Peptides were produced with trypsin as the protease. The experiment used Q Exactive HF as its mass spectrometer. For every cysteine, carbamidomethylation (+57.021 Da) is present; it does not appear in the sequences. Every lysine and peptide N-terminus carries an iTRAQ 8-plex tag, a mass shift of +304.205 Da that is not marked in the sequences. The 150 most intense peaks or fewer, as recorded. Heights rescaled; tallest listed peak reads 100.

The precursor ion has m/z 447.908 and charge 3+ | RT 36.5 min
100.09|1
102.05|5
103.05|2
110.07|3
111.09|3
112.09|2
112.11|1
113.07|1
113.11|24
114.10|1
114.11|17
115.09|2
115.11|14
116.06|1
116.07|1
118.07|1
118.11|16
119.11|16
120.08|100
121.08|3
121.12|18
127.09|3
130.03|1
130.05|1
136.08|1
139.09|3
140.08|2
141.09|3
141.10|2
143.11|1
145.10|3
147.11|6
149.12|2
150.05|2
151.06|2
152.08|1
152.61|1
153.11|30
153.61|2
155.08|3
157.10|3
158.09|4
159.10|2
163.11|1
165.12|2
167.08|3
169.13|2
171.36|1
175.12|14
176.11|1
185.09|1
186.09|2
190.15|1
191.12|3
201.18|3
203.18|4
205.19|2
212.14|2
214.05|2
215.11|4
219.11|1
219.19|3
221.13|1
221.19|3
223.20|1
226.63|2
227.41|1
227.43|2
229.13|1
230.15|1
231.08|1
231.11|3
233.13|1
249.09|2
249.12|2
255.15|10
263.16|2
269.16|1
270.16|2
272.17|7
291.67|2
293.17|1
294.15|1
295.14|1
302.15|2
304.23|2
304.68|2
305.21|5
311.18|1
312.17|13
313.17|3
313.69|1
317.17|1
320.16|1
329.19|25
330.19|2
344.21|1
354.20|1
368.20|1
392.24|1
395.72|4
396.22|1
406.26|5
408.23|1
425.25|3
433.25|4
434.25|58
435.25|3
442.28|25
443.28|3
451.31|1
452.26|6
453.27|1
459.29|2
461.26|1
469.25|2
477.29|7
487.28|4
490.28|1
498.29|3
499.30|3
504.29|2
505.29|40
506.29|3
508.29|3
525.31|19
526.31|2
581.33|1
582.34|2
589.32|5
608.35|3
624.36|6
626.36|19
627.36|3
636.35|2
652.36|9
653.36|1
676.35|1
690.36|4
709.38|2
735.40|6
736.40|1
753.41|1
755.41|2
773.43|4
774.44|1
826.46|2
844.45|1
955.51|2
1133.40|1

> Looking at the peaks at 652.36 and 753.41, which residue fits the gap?
A gap of 101.05 fits threonine (T), residue mass 101.05.

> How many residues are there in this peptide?
It contains 9 residues.

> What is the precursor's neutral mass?
1340.702 Da = 3 × (m/z − 1.00728).

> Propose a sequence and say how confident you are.
1. EAFTM[Oxidation]IGPR	confident

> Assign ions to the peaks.
102.05 = imm(E) | 112.09 = imm(R-NH3) | 113.11 = reporter | 114.10 = reporter | 114.11 = reporter | 115.11 = reporter | 118.11 = reporter | 119.11 = reporter | 121.12 = reporter | 127.09 = int(GP-CO) | 155.08 = int(GP) | 158.09 = y1-NH3+ | 175.12 = y1+ | 191.12 = int(AF-CO) | 219.11 = int(AF) | 221.13 = int(FT-CO) | 231.11 = int(FT-H2O) | 249.09 = int(TM[Oxidation]) | 249.12 = int(FT) | 255.15 = y2-NH3+ | 272.17 = y2+ | 302.15 = int(AFT-H2O) | 312.17 = y3-NH3+ | 313.17 = y3-NH3+ iso1 | 320.16 = int(AFT) | 329.19 = y3+ | 330.19 = y3+ iso1 | 406.26 = a1+ | 425.25 = y4-NH3+ | 434.25 = b1+ | 442.28 = y4+ | 443.28 = y4+ iso1 | 477.29 = a2+ | 487.28 = b2-H2O+ | 505.29 = b2+ | 506.29 = b2+ iso1 | 525.31 = y5-CH4SO+ | 526.31 = y5-CH4SO+ iso1 | 589.32 = y5+ | 624.36 = a3+ | 626.36 = y6-CH4SO+ | 627.36 = y6-CH4SO+ iso1 | 652.36 = b3+ | 653.36 = b3+ iso1 | 690.36 = y6+ | 735.40 = b4-H2O+ | 736.40 = b4-H2O+ iso1 | 753.41 = b4+ | 773.43 = y7-CH4SO+

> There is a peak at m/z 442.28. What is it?
Peak m/z 442.28 -> y4+: the last 4 residues (IGPR), charge 1+.

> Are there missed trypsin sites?
No.

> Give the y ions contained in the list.
y1, y2, y3, y4, y5 and y6.

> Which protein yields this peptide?
Complement factor H (CFH, A0A452FF76), residues 720 to 728.